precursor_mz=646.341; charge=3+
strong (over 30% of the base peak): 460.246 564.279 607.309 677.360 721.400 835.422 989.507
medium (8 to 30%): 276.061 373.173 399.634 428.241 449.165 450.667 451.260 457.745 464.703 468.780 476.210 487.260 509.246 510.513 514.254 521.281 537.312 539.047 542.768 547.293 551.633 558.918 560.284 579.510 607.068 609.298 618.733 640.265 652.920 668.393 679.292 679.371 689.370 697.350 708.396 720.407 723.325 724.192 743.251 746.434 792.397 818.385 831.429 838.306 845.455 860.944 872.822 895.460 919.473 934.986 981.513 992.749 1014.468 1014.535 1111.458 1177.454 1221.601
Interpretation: AGAVGAHLPASGLDIFGDLR, 90%
Modifications: none; Intensity explained: 35%; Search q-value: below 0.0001; Precursor neutral mass: 1936.001 Da
Interpreted peaks: 835.422 = y7; 989.507 = b12; 607.309 = y5; 460.246 = y4; 677.360 = b8; 564.279 = b7; 609.298 = b14^2+; 860.944 = y17-17^2+; 457.745 = b11-18^2+; 845.455 = b10; 818.385 = y7-17; 720.407 = y6

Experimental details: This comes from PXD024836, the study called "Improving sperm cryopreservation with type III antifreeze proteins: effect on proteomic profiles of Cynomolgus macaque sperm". The study asks how antifreeze protein III (AFP III) protects cynomolgus macaque sperm during cryopreservation. Sperm proteomes of three groups were compared: fresh sperm, sperm frozen-thawed without AFP III, and sperm frozen-thawed with 0.1 µg/ml AFP III. The sample: organism: Macaca fascicularis; material: sperm. Peptides were produced with trypsin as the protease. Data acquired on timsTOF Pro.